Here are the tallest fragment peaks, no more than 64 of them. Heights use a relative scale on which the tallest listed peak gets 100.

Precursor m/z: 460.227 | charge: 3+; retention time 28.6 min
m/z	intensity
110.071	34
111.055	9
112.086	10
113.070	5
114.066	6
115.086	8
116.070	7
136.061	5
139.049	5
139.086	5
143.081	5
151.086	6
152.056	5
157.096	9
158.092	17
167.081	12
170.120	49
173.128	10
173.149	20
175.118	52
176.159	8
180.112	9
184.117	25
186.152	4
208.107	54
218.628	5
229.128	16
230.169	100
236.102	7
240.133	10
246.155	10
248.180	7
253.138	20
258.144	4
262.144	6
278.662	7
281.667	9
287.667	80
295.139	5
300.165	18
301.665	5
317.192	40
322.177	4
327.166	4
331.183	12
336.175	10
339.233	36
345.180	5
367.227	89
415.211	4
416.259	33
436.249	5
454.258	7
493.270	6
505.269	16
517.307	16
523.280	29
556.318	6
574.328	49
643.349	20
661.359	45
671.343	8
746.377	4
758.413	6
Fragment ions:
ion	m/z
imm. H	110.071
imm. R-NH3	112.086
internal-AA-CO	115.086
internal-AA	143.081
y(1)-NH3	158.092
y(1)	175.118
b(1)^2	184.117
b(2)-H2O^2	218.628
y(2)-NH3	229.128
intact tag	230.169
internal-GTV-H2O	240.133
y(2)	246.155
internal-GTV	258.144
b(3)-H3PO4^2	262.144
y(6)-H2O^2	278.662
y(6)^2	287.667
y(3)-NH3	300.165
y(3)	317.192
y(7)-H2O^2	322.177
y(7)^2	331.183
a(1)	339.233
b(1)	367.227
y(4)	416.259
b(2)-H2O	436.249
b(2)	454.258
y(5)	517.307
b(3)-H3PO4	523.280
y(6)-H2O	556.318
y(6)	574.328
y(7)-H2O	643.349
y(7)	661.359
y(8)	758.413
Sequences that fit:
1. [+229.1629]-HSS[+79.9663]PSGTVAAR	0.85
2. [+229.1629]-HS[+79.9663]SPSGTVAAR	0.10
Modifications: a TMT 6/10/11-plex tag on the N-terminus and phosphorylation on S3; Theoretical neutral mass: 1377.6605 Da; Share of listed intensity explained: 70%; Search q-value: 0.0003; Species: Homo sapiens

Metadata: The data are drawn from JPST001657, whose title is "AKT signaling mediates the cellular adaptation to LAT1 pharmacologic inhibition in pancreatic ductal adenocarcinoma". Source organism: Homo sapiens. The peptides result from digestion with trypsin. Acquisition was done on Q Exactive.